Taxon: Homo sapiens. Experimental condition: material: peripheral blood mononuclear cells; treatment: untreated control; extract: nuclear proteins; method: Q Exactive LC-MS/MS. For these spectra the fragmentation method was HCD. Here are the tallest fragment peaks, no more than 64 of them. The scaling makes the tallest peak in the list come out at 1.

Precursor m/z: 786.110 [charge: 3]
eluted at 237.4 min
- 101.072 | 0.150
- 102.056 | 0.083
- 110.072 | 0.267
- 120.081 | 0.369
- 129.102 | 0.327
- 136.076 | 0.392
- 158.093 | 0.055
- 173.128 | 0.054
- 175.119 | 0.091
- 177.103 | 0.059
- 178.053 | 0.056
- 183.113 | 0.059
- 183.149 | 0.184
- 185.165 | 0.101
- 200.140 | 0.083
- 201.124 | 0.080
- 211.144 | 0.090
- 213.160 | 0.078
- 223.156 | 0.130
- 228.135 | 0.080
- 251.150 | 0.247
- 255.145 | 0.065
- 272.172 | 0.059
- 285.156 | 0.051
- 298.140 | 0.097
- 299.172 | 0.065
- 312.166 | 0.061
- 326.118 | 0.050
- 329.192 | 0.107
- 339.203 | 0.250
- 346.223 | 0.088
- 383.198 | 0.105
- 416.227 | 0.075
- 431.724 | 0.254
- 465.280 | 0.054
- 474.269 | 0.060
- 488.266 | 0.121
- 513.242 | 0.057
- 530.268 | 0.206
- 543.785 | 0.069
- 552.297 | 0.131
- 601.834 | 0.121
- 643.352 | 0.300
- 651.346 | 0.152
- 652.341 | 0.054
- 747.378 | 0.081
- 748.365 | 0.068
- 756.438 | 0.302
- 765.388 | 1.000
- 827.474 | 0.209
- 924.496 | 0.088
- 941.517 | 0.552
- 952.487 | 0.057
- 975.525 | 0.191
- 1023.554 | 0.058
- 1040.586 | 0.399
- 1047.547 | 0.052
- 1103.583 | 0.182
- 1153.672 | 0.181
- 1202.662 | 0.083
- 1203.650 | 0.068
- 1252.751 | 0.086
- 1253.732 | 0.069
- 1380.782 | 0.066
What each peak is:
mz,ion
175.119,y1 +R
272.172,y2 +P
329.192,y3 +G
416.227,y4 +S
530.268,y5 +N
643.352,y6 +I
756.438,y7 +I
827.474,y8 +A
941.517,y9 +N
1040.586,y10 +V
1153.672,y11 +L
1380.782,y13 +QV
251.150,b2 +HL
465.280,b4 +LT
651.346,b6 +GE
765.388,b7 +N
383.198,b7²⁺
431.724,b8²⁺ +P
975.525,b9 +L
488.266,b9²⁺
1103.583,b10 +Q
552.297,b10²⁺
1202.662,b11 +V
601.834,b11²⁺
158.093,y1-NH3
255.145,y2-NH3
312.166,y3-NH3
513.242,y5-NH3
924.496,y9-NH3
1023.554,y10-NH3
346.223,b3-H2O
747.378,b7-H2O
748.365,b7-NH3
543.785,b10-NH3²⁺
223.156,a2
183.149,PL-CO internal
185.165,VL-CO internal
200.140,QV-CO internal
211.144,PL internal
213.160,VL internal
228.135,QV internal
285.156,VNA internal
299.172,NAI internal
339.203,PLQ internal
101.072,Q immonium
102.056,E immonium
110.072,H immonium
Possible identities:
  HLLTGENPLQVLVNAIINSGPR via the M+1 peak, high
PTMs: none; Calculated monoisotopic mass: 2354.3070 Da; Measured neutral mass: 2355.308 Da (M+1 peak)